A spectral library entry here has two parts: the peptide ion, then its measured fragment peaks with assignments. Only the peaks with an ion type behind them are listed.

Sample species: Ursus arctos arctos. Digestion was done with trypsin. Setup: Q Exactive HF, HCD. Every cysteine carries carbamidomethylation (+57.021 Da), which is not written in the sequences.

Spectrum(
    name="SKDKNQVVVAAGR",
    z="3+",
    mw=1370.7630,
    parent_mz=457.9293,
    data=[(101.072, 9, "imm(Q)"), (158.093, 9, "y1-NH3"), (175.119, 32, "y1"), (215.114, 7, "y2-NH3"), (216.137, 10, "b2"), (286.151, 11, "y3-NH3"), (303.177, 19, "y3"), (351.186, 12, "b6++"), (374.218, 58, "y4"), (392.206, 10, "b7-NH3++"), (400.717, 12, "b7++"), (473.284, 100, "y5"), (572.357, 66, "y6"), (701.364, 12, "b6"), (800.438, 14, "b7")]
)
Assignment confidence: 99%